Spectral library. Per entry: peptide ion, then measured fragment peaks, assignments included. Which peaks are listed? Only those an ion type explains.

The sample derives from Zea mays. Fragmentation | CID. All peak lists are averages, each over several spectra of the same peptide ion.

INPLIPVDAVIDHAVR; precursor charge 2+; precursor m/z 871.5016
228.130 [72] "b2+"
325.181 [176] "b3+"
410.269 [184] "a4+"
421.237 [82] "b4-NH3+"
438.264 [696] "b4+"
482.276 [92] "y4+"
523.351 [135] "a5+"
534.321 [172] "b5-NH3+"
551.346 [687] "b5+"
596.319 [181] "y11++"
652.860 [84] "y12++"
710.383 [63] "y6+"
757.927 [540] "y14++"
809.451 [51] "y7+"
814.949 [56] "y15++"
815.448 [61] "y15++ M+1"
880.488 [85] "y8+"
995.513 [74] "y9+"
1094.583 [43] "y10+"
1191.633 [999] "y11+"
1304.717 [72] "y12+"
Posterior probability: 99%